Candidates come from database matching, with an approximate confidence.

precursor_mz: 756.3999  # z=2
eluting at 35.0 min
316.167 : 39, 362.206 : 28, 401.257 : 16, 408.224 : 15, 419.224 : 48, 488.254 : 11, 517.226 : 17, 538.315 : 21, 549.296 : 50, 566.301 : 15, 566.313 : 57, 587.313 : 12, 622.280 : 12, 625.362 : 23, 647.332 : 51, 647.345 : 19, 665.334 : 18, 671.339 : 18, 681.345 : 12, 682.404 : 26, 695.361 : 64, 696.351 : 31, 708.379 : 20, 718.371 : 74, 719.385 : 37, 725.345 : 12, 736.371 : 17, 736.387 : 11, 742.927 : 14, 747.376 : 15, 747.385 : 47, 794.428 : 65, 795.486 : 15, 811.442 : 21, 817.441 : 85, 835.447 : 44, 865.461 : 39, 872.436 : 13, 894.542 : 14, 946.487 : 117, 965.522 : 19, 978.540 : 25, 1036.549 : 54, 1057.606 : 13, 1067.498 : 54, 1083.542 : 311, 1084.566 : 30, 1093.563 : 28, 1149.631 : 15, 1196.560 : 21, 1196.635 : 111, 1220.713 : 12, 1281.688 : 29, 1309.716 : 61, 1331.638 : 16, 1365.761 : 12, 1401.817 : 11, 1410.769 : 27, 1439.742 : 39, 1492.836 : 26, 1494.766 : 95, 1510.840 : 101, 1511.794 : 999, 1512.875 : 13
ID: AMLIHEVALDTNGK (high)
Modifications: none
Calculated monoisotopic mass: 1510.7814 Da
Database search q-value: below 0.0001
Protein's organism: Chryseobacterium nematophagum
Measured neutral mass: 1510.785 Da
Order taken from the database: A1-M2, T11-K14
Ion assignments: b3 = 316.167, y4 = 419.224, y5-NH3 = 517.226, a5 = 538.315, b5 = 566.313, y6 = 647.332, b6 = 695.361, y7 = 718.371, precursor-H2O^2 = 747.385, b7 = 794.428, y8 = 817.441, b8 = 865.461, y9 = 946.487, b9 = 978.540, y10 = 1083.542, b10 = 1093.563, y11 = 1196.635, y12 = 1309.716, precursor = 1511.794

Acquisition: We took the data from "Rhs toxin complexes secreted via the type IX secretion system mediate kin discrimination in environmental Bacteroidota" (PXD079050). Sample source (organism): Chryseobacterium nematophagum. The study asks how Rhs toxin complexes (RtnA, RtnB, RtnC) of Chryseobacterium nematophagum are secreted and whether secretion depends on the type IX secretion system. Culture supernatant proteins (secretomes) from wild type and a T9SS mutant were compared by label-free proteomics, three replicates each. The sample: material: culture supernatant (secreted proteins); time: overnight culture; extract: TCA precipitation. Peptides were generated by digestion with trypsin. MS used: timsTOF HT.